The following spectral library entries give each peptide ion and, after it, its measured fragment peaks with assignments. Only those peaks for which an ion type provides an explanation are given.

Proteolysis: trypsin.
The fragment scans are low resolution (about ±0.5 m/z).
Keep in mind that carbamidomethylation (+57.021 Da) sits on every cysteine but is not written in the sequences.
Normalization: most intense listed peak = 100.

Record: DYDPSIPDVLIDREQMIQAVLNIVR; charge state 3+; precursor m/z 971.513
501.48: 1% [y4]
614.40: 2% [y5]
673.38: 7% [b6-H2O]
674.31: 1% [b6-H2O+i]
691.42: 4% [b6]
692.51: 1% [b6+i]
784.63: 2% [y7]
785.68: 3% [y13(2+)]
840.85: 21% [y22(3+)]
843.17: 3% [y14(2+)]
899.79: 2% [y15(2+)]
912.72: 4% [y8]
1005.94: 3% [y17(2+)]
1111.94: 100% [y19(2+)]
1168.54: 4% [y20(2+)]
1212.08: 3% [y21(2+)]
1260.56: 21% [y22(2+)]
1318.08: 5% [y23(2+)]
Assignment confidence: secure, 99%